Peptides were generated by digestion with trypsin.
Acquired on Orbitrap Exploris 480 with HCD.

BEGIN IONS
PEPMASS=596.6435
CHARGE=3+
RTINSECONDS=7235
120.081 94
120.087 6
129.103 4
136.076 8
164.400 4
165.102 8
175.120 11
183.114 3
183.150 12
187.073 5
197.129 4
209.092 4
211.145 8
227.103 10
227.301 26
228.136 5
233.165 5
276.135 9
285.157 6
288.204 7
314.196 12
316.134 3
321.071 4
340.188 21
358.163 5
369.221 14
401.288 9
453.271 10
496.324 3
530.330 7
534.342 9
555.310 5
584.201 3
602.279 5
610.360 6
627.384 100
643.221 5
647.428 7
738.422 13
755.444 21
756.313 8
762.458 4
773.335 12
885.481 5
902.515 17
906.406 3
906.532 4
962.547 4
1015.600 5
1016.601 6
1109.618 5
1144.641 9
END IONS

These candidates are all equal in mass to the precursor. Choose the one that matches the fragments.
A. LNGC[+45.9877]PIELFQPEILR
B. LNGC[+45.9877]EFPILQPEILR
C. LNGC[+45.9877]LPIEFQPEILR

LNGC[+45.9877]PIELFQPEILR, labeled A. Count the b and y ions that match: 13 for A, 9 for B and 11 for C.

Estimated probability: 99%
Peaks accounted for:
F immonium	120.081
y(1)	175.120
internal-PI-CO	183.150
internal-PE-H2O	209.092
internal-PI	211.145
internal-PE	227.103
b(2)	228.136
internal-FQ	276.135
b(3)	285.157
y(2)	288.204
y(5)^2+	314.196
internal-NGC[+45.9877]	321.071
internal-PIE	340.188
y(6)-H2O^2+	369.221
y(3)	401.288
internal-PIEL	453.271
y(4)	530.330
y(5)-NH3	610.360
y(5)	627.384
y(6)-NH3	738.422
y(6)	755.444
b(7)-NH3	756.313
b(7)	773.335
y(7)-NH3	885.481
y(7)	902.515
y(8)	1015.600
y(8) isotope	1016.601
y(9)	1144.641